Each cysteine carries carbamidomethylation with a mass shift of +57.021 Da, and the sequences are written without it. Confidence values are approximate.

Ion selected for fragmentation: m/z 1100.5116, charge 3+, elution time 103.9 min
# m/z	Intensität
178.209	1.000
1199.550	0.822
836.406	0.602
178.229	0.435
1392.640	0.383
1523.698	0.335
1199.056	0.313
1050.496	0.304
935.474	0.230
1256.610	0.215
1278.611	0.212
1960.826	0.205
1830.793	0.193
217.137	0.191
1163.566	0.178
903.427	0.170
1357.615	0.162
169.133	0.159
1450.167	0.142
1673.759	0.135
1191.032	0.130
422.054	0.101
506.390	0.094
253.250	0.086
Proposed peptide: LMSANASDLPLNIECFMNDLDVSSK[+114.0429]MNR 90%
Modified residues: a diglycine remnant of ubiquitin on K25; Molecular formula: C136H223N39O48S4; Backbone bonds with an ion: 7 of 27; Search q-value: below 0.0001; Protein match: Heat shock 70 kDa protein 4L (HSPA4L, O95757); Order not shown by the fragments: L1-L9, P10-E14, C15-F16, M17-N18, D19-L20, S23-R28
Peak labels: 217.137 a2 | 836.406 y6 | 903.427 b9 | 935.474 y7 | 1050.496 y8 | 1199.056 y19(2+) | 1199.550 y19(2+) 13C | 1278.611 y10 | 1523.698 y12 | 1830.793 y14

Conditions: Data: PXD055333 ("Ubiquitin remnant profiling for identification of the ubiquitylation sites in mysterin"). The sample under study is from Homo sapiens. The digest was prepared with trypsin. Fragmentation was carried out by HCD, with Orbitrap Fusion Lumos as the instrument.